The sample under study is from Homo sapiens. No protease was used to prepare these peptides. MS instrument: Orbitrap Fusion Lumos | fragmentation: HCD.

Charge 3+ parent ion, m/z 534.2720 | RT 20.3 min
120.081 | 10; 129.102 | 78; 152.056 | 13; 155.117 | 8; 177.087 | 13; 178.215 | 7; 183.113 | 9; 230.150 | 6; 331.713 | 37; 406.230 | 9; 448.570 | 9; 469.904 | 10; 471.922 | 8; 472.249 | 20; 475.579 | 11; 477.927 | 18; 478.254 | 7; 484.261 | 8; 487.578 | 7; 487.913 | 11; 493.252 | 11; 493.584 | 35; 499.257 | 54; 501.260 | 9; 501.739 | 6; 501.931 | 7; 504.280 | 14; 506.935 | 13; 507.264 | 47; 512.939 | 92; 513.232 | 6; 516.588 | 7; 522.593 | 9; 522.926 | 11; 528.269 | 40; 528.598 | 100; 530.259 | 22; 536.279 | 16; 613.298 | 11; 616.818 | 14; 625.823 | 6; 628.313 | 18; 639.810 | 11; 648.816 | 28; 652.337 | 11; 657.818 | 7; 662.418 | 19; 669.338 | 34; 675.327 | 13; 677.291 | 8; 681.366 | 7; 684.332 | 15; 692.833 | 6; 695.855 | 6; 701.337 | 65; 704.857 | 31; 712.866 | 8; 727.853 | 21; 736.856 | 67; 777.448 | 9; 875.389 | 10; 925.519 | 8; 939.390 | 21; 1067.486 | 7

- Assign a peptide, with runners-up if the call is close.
  #1 KASQDM(+15.99)FDKKTKAS	secure, 99%

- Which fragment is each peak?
  imm. F (120.081), y2 (177.087), b2-NH3 (183.113), int(KT) (230.150), y6^2 (331.713), y4 (406.230), y9-CH4SO^2 (504.280), prec-CH4SO^3 (512.939), b5-NH3 (513.232), prec-H2O^3 (528.269), prec-NH3^3 (528.598), b5 (530.259), y9^2 (536.279), b6-CH4SO (613.298), y11-CH4SO^2 (625.823), b11-H2O^2 (639.810), b11^2 (648.816), y11^2 (657.818), y6 (662.418), y12-CH4SO^2 (669.338), b6 (677.291), y12-NH3^2 (692.833), y12^2 (701.337), y13-CH4SO^2 (704.857), b12^2 (712.866), y13-H2O^2 (727.853), y13^2 (736.856), y7 (777.448), b8-CH4SO (875.389), b8 (939.390), b9 (1067.486)